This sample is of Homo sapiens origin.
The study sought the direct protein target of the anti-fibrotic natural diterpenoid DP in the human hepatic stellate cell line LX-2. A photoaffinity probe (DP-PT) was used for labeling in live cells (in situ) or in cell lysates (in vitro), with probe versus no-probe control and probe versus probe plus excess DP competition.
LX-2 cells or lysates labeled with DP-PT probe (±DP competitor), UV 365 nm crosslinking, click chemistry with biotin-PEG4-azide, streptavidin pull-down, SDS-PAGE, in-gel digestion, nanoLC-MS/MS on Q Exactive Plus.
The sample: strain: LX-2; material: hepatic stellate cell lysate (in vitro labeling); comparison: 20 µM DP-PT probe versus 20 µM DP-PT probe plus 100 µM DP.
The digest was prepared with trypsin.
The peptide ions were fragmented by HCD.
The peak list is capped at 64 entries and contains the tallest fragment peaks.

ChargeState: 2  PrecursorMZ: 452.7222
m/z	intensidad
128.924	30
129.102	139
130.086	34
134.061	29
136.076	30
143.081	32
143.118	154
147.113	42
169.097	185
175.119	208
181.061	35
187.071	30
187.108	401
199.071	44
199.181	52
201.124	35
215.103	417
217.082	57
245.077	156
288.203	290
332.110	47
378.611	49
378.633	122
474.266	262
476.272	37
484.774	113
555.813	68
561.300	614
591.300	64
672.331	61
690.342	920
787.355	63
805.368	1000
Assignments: y1 +R (175.119); y2 +I (288.203); y4 +GE (474.266); y5 +S (561.300); y6 +E (690.342); y7 +D (805.368); b2 +VD (215.103); y6-H2O (672.331); y7-H2O (787.355); a2 (187.108); int. GE (187.071); int. ES-H2O (199.071); int. ES (217.082); int. DE (245.077); int. DES (332.110)
What it could be:
1. VDESGEIR 99%
Error: +0.1 ppm | Intensity explained: 79% | Backbone bonds with an ion: 6 of 7 | From protein: Replication protein A 70 kDa DNA-binding subunit (RPA1, P27694) | Protein positions: 227-234 | Protein's organism: Homo sapiens | Neutral mass: 903.430 Da | Order not fixed by the main ion series: G5-E6